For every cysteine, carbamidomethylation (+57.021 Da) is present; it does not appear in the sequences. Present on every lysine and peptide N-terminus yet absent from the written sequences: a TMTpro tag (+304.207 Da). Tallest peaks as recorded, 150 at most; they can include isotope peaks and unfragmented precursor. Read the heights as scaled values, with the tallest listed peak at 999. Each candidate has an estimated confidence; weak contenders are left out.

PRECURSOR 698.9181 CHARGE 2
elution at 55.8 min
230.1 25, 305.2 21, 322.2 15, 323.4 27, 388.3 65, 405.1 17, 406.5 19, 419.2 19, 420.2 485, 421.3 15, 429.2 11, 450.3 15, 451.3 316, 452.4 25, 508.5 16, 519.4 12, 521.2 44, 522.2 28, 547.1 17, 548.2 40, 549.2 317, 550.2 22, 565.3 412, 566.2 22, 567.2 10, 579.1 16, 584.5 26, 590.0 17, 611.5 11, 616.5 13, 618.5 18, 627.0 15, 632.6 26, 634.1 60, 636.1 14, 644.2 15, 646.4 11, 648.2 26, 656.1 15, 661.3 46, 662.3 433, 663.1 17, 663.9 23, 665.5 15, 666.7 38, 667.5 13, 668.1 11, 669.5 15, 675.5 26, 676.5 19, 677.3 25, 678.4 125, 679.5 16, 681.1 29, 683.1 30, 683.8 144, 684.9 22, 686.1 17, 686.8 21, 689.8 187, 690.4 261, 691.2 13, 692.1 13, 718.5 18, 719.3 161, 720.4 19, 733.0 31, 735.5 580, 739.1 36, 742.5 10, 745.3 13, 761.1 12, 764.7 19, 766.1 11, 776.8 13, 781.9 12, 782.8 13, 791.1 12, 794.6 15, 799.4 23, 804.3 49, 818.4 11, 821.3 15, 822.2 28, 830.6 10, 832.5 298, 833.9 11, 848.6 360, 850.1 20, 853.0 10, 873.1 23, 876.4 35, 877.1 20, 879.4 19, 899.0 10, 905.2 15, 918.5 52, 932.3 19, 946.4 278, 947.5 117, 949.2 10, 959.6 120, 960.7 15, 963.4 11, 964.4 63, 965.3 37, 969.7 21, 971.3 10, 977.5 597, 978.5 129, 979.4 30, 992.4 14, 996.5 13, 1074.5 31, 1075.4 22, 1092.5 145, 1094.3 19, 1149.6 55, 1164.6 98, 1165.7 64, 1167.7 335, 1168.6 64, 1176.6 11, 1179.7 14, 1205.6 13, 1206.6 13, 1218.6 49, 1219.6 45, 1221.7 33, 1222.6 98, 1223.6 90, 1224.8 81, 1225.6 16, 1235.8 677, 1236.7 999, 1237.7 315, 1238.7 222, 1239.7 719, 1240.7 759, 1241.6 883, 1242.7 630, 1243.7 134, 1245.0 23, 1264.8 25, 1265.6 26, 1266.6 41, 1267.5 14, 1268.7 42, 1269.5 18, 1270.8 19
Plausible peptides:
1) DELGLNK: 99%
Molecular formula: C49[13C]14H107N11[15N]4O19
Precursor mass error: -0.2 ppm
Explained intensity: 37%
Backbone bonds with an ion: 6 of 6
Protein match: Carbamoyl-phosphate synthase [ammonia], mitochondrial (Cps1, Q8C196)
Assignments:
y1: 451.3
y2: 565.3
y3: 678.4
y4: 735.5
y5: 848.6
y6: 977.5
b1: 420.2
b2: 549.2
b3: 662.3
b4: 719.3
b5: 832.5
b6: 946.4
y2-NH3: 548.2
y3-NH3: 661.3
y6-H2O: 959.6
a2: 521.2
parent-H2O²⁺: 689.8
b1 isotope: 421.3
y1 isotope: 452.4
b2 isotope: 550.2
y2 isotope: 566.2
b3 isotope: 663.1
y3 isotope: 679.5
b4 isotope: 720.4
b6 isotope: 947.5
y6-H2O isotope: 960.7
y6 isotope: 978.5

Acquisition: The sample is from Mus musculus. Conditions of this sample: material: liver; mixed channels: liver from 8 mouse strains (129S1/SvImJ, A/J, C57BL/6J, CAST/EiJ, NOD/ShiLtJ, NZO/HlLtJ, PWK/PhJ, WSB/EiJ). Digestion was done with trypsin. Note that the data were acquired on Orbitrap Eclipse with CID fragmentation. Fragments were measured at unit resolution, so match them within 0.5 m/z.